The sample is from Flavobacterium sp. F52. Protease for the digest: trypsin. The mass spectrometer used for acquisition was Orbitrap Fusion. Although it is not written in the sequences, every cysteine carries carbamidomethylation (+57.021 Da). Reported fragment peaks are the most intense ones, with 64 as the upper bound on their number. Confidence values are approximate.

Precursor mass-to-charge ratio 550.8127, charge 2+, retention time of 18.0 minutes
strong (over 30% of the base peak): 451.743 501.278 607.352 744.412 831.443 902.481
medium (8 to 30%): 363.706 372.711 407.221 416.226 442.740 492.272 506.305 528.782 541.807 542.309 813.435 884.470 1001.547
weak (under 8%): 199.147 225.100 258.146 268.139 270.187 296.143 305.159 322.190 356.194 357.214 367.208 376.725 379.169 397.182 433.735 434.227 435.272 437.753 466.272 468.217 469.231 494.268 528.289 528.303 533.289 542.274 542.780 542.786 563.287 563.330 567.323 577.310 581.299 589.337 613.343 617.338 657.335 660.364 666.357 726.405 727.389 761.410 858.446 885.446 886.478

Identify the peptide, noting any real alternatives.
VVASHTAIFR
Reliability: confident

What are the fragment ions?
199.15	b2
258.15	VAS internal
305.16	y2-NH3
322.19	y2
357.21	b4
363.71	y6-H2O^2
372.71	y6^2
397.18	ASHT internal
407.22	y7-H2O^2
416.23	y7^2
435.27	y3
442.74	y8-H2O^2
451.74	y8^2
466.27	a5
492.27	y9-H2O^2
494.27	b5
501.28	y9^2
506.31	y4
541.81	precursor-H2O^2
542.31	precursor-NH3^2
577.31	b6-H2O
589.34	y5-H2O
607.35	y5
666.36	b7
726.41	y6-H2O
727.39	y6-NH3
744.41	y6
813.44	y7-H2O
831.44	y7
884.47	y8-H2O
885.45	y8-NH3
902.48	y8
1001.55	y9

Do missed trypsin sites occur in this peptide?
Zero missed sites.

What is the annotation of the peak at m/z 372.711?
m/z 372.711: y6^2, the last 6 residues (HTAIFR), charge 2+.